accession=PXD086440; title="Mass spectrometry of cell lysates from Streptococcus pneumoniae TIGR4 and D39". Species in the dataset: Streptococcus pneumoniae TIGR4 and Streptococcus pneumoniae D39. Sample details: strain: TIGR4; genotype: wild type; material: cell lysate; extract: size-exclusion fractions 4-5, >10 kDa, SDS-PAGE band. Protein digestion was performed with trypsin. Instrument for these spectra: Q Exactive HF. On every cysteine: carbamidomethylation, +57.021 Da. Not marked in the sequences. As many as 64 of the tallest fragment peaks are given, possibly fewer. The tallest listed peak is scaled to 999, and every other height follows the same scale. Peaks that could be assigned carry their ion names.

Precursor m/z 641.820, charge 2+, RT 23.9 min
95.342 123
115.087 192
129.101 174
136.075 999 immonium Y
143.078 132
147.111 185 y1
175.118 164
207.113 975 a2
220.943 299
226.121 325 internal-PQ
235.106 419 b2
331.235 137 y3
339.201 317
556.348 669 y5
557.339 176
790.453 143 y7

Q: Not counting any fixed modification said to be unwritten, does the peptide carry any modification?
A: No, there is none to report.

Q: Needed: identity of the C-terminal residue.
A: Lysine, symbol K.

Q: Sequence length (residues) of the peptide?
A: 11 residues in total.

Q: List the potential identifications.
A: AYEEAYPQIAK
Match probability: 99%

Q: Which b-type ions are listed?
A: b2.

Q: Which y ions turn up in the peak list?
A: y1, y3, y5 and y7.

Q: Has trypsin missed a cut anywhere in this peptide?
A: There are none.